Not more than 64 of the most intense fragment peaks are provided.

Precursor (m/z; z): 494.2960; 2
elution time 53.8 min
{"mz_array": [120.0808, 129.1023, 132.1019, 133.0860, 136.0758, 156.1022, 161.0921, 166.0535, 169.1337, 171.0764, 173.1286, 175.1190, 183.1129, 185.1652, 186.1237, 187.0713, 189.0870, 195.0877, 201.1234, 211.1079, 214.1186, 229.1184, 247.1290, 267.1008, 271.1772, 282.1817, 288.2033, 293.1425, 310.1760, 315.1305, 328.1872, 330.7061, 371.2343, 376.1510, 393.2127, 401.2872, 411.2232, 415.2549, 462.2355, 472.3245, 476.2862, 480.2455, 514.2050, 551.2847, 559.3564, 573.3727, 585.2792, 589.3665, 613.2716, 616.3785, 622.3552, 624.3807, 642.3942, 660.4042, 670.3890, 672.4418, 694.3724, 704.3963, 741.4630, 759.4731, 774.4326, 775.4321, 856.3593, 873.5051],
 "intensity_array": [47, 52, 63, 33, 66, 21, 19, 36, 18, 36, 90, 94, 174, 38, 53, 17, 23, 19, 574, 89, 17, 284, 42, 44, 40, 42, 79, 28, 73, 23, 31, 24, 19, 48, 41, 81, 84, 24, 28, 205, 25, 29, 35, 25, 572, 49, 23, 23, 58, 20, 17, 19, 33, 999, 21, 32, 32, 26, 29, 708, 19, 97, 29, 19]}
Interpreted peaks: y1 175.1190 | y2 288.2033 | y3 401.2872 | y4 472.3245 | y5 559.3564 | y6 660.4042 | y6²⁺ 330.7061 | y7 759.4731 | b2 229.1184 | b3 328.1872 | y2-NH3 271.1772 | y6-H2O 642.3942 | y7-H2O 741.4630 | y7-H2O²⁺ 371.2343 | b2-H2O 211.1079 | b3-H2O 310.1760 | b4-H2O 411.2232 | a2 201.1234 | int. TS-CO 161.0921 | int. TS-H2O 171.0764 | int. TS 189.0870
Rank 1: EVVTSAILR (99%)
Modified residues: none; Molecular formula: C43H78N12O14; Monoisotopic mass: 986.5760 Da; Precursor mass error: +1.4 ppm; Bonds covered: 7 of 8; Precursor neutral mass: 986.577 Da
Another precursor seems to contribute: NVADLTSLR (2+), giving b2 214.1186 | y4 476.2862 | y5 589.3665 | y6 704.3963 | y7 775.4321

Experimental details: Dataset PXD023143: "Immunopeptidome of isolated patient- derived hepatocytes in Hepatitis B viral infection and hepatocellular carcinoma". Taxon: Homo sapiens. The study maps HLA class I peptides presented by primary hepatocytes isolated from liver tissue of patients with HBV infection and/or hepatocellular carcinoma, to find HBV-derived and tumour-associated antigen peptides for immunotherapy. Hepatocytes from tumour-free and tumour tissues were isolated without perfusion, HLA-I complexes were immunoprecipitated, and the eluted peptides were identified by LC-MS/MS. The sample: extract: HLA-I bound peptides (immunoprecipitation). No digest: the peptides were measured without adding a protease. Measured on Orbitrap Fusion Lumos (HCD).